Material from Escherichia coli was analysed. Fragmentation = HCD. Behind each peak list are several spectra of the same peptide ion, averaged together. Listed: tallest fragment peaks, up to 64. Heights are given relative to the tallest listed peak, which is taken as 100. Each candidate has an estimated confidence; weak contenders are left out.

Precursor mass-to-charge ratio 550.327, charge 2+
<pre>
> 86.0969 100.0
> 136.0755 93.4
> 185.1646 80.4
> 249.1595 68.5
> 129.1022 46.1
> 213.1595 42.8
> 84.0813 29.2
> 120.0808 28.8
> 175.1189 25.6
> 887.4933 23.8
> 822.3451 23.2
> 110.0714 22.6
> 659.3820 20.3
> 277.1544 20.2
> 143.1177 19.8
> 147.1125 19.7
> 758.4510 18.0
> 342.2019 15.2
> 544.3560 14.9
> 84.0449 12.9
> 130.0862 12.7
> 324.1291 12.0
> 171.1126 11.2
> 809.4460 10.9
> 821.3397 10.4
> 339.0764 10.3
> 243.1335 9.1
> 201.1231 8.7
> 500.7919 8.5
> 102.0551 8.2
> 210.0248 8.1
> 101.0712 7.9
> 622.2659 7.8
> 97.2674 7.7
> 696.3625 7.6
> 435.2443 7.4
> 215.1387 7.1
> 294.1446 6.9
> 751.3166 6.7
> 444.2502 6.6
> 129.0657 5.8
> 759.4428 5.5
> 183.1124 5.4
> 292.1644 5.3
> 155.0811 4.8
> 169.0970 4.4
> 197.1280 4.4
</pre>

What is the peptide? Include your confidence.
#1 VLEVDLQRK (prob. 99%)

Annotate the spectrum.
147.1125 y1 | 544.3560 y4 | 659.3820 y5 | 758.4510 y6 | 887.4933 y7 | 444.2502 y7++ | 500.7919 y8++ | 213.1595 b2 | 342.2019 b3 | 129.1022 y1-H2O | 130.0862 y1-NH3 | 435.2443 y7-H2O++ | 185.1646 a2 | 84.0449 immonium E-H2O | 84.0813 immonium K-NH3 | 86.0969 immonium L/I | 101.0712 immonium Q | 102.0551 immonium E | 759.4428 y6 isotope

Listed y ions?
y1, y4, y5, y6, y7 and y8.

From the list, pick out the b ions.
b2 and b3.

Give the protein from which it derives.
Protein YhgF (yhgF, P46837), residues 705 to 713.